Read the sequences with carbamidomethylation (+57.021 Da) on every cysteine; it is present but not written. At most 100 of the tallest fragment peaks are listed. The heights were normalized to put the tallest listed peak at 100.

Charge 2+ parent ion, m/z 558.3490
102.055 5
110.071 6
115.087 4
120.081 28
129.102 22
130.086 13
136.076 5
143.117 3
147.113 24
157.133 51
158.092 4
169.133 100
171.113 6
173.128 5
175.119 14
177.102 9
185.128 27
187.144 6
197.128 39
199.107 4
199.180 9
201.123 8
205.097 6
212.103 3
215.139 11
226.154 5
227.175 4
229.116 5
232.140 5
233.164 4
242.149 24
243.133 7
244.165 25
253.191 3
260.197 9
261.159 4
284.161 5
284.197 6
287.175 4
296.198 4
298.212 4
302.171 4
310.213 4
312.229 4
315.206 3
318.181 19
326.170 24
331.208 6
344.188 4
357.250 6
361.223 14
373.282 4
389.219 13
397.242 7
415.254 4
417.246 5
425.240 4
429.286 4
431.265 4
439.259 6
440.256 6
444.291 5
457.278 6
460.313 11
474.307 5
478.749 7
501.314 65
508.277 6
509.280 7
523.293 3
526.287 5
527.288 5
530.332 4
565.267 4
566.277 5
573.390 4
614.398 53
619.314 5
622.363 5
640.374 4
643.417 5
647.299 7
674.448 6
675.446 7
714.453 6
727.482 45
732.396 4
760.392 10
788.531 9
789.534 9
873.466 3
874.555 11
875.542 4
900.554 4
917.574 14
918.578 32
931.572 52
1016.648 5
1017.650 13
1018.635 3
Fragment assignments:
- y1 +R, 175.119
- y2 +G, 232.140
- y3 +V, 331.208
- y4 +L, 444.291
- y5 +G, 501.314
- y6 +I, 614.398
- y7 +L, 727.482
- y8 +F, 874.555
- y9 +G, 931.572
- b2 +AL, 185.128
- b3 +G, 242.149
- b4 +F, 389.219
- y1-NH3, 158.092
- a2, 157.133
- a4, 361.223
- int LIG, 284.197
- int LGF, 318.181
- int LGFL, 431.265
- F immonium, 120.081
Candidate sequences: {"ALGFLIGLVGR": "high, 99%"}
PTMs: none
Theoretical neutral mass: 1114.6863 Da
Explained intensity: 39%
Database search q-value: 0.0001
Source protein: Fatty-acid amide hydrolase 2 (FAAH2, Q6GMR7)
Position in protein: 16-26
Protein's organism: Homo sapiens
Order not fixed by the main ion series: A1-L2

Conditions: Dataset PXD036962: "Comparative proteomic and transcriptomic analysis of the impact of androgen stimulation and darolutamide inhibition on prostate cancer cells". Organism(s): Homo sapiens. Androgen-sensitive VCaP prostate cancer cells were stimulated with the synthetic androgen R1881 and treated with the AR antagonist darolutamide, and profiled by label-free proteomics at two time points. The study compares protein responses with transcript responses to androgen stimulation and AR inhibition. The proteins underwent trypsin digestion. Spectra were acquired by HCD fragmentation; the instrument was Q Exactive Plus.